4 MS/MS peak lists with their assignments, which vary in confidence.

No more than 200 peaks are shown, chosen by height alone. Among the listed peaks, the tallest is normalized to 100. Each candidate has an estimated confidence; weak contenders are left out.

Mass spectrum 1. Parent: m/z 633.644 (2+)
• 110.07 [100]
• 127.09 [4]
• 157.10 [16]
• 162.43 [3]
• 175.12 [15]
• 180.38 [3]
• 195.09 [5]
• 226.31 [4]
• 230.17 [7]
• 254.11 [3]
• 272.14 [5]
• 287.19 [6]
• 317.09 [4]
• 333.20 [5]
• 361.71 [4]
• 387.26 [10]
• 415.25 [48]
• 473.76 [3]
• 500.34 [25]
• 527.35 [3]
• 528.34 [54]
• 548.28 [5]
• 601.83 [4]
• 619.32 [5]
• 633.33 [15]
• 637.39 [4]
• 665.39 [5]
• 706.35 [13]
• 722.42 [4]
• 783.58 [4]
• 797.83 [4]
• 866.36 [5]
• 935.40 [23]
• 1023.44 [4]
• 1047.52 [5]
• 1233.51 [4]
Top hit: no reliable match

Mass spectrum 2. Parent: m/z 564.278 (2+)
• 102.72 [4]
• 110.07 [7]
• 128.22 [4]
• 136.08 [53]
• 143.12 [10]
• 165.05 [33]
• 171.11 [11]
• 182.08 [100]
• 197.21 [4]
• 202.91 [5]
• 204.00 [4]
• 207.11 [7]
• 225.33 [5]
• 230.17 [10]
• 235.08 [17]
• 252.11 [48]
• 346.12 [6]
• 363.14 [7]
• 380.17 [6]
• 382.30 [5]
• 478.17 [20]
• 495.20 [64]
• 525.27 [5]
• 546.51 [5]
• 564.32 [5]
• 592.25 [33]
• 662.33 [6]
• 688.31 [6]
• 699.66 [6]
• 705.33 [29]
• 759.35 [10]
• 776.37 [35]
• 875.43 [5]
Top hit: no peptide assigned

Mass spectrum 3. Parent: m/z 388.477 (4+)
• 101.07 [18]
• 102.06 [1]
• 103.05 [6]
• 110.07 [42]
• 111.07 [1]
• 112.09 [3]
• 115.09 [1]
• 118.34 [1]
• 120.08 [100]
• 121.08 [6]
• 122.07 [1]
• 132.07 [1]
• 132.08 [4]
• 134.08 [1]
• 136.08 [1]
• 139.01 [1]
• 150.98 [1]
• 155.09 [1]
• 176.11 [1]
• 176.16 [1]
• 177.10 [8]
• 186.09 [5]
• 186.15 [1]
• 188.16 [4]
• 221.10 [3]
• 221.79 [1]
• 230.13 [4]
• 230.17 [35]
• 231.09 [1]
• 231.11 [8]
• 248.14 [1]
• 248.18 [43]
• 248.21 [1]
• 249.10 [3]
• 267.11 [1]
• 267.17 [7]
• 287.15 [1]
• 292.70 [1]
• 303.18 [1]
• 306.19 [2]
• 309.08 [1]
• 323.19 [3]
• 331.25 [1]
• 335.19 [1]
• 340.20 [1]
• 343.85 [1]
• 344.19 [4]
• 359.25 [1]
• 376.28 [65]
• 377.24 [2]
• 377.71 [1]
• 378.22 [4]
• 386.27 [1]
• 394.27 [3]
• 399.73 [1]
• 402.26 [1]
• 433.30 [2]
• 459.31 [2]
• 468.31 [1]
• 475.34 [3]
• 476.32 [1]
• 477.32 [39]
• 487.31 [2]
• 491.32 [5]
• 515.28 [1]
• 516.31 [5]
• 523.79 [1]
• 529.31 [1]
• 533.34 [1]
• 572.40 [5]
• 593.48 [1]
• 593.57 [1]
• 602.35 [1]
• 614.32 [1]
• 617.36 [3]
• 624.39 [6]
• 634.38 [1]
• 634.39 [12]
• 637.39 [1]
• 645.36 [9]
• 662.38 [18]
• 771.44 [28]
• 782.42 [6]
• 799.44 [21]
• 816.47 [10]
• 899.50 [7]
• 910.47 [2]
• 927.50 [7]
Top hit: (tmt)-FREHQFTK(tmt) (prob. 0.98)
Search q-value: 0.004; Order taken from the database: none
Identified fragments:
| m/z | ion |
|---|---|
| 376.28 | y1 |
| 477.32 | y2 |
| 624.39 | y3 |
| 377.24 | b1 |
| 533.34 | b2 |
| 267.17 | b2++ |
| 662.38 | b3 |
| 799.44 | b4 |
| 927.50 | b5 |
| 359.25 | y1-NH3 |
| 459.31 | y2-H2O |
| 516.31 | b2-NH3 |
| 645.36 | b3-NH3 |
| 782.42 | b4-NH3 |
| 910.47 | b5-NH3 |
| 634.39 | a3 |
| 771.44 | a4 |
| 899.50 | a5 |
| 249.10 | internal EH-H2O |
| 267.11 | internal EH |
| 101.07 | immonium Q |
| 102.06 | immonium E |
| 110.07 | immonium H |
| 112.09 | immonium R-NH3 |
| 120.08 | immonium F |
| 230.17 | intact tag |
| 111.07 | immonium H 13C |
| 121.08 | immonium F 13C |

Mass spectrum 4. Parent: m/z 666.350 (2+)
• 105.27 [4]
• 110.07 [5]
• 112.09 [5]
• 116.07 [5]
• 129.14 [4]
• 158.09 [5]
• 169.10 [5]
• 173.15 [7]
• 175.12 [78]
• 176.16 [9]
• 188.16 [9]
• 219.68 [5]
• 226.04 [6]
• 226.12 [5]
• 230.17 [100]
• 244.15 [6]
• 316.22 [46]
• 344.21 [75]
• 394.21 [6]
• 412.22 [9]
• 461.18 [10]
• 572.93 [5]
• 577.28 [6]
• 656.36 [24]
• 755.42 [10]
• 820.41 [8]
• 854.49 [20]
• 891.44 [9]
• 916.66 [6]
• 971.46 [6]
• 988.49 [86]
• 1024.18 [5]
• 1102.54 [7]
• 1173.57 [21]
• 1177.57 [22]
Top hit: not identified

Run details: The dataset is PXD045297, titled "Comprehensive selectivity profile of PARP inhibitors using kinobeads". Species: Homo sapiens. Digestion protease: trypsin.